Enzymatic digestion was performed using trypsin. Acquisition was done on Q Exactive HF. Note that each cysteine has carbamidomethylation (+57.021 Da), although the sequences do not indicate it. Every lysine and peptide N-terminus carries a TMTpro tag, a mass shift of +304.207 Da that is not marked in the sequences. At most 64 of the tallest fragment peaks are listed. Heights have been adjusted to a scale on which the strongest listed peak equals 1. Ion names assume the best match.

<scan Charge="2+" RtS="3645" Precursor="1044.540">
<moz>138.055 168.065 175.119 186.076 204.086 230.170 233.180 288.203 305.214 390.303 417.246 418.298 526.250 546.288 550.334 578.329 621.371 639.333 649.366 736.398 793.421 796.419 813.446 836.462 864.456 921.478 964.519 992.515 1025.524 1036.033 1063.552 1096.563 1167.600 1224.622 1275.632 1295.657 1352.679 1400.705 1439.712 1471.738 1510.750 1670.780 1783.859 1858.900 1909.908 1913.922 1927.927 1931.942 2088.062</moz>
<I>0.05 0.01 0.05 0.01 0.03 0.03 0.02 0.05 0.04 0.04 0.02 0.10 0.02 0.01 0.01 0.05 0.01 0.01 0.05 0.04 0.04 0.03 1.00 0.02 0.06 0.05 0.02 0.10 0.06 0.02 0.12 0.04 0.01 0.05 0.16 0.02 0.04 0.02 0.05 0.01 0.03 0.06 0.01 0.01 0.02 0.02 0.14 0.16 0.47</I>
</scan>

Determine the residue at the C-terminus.
Arginine (R).

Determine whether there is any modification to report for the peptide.
No.

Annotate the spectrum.
175.119 y1 +R
288.203 y2 +I
417.246 y3 +E
546.288 y4 +E
813.446 y7 +PAV
1025.524 y9 +PD
1096.563 y10 +A
1167.600 y11 +A
1224.622 y12 +G
1295.657 y13 +A
1352.679 y14 +G
1439.712 y15 +S
1510.750 y16 +A
1670.780 y17 +C
418.298 b1 +L
578.329 b2 +C
649.366 b3 +A
736.398 b4 +S
793.421 b5 +G
864.456 b6 +A
921.478 b7 +G
992.515 b8 +A
1063.552 b9 +A
1275.632 b11 +PD
796.419 y7-NH3
639.333 y13-H2O²⁺
390.303 a1
550.334 a2
621.371 a3
836.462 a6
964.519 a8
1036.033 p-NH3²⁺
2088.062 p
526.250 internal-PAVEE
305.214 intact tag

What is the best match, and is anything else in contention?
LCASGAGAAPDPAVEEIR
Probability correct: 99%

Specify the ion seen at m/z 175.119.
m/z 175.119 = y1; the last residue (R), charge 1+.

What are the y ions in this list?
y1, y2, y3, y4, y7, y9, y10, y11, y12, y13, y14, y15, y16 and y17.

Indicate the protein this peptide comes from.
Cytosolic Fe-S cluster assembly factor NUBP1 (Nubp1, Q5I0L4), residues 30 to 47.

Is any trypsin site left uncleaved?
It has none.